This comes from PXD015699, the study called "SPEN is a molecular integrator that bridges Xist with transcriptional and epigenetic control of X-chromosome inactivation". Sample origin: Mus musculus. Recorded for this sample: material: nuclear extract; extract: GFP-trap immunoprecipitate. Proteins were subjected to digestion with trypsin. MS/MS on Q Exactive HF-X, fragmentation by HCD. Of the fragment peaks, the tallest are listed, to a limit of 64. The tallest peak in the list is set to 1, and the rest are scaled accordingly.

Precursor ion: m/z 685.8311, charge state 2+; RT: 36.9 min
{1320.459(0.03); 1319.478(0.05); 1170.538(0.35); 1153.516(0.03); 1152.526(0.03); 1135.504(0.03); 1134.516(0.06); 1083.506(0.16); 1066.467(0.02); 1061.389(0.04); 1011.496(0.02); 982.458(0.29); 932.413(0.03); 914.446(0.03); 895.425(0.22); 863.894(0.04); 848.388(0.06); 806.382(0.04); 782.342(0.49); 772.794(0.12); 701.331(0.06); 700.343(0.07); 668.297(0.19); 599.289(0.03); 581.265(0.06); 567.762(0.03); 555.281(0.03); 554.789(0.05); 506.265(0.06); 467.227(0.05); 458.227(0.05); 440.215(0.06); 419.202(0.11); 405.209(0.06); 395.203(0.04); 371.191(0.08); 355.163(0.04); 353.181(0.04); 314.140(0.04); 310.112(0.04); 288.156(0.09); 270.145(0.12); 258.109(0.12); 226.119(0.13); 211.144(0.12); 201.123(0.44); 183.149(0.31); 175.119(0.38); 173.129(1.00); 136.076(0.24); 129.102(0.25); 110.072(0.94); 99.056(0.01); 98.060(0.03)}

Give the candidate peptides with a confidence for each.
SLSTSINSNYER - confident

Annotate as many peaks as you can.
175.12 = y1, 467.23 = y3, 581.27 = y4, 668.30 = y5, 782.34 = y6, 895.43 = y7, 982.46 = y8, 1083.51 = y9, 1170.54 = y10, 201.12 = b2, 288.16 = b3, 1152.53 = y10-H2O, 1153.52 = y10-NH3, 270.15 = b3-H2O, 371.19 = b4-H2O, 458.23 = b5-H2O, 173.13 = a2, 136.08 = Imm-Y

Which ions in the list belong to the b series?
b2 and b3.

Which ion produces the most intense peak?
m/z 173.129, ion a2, the first 2 residues (SL), charge 1+, minus CO.

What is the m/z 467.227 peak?
For m/z 467.227, the assignment is y3: the last 3 residues (YER), charge 1+.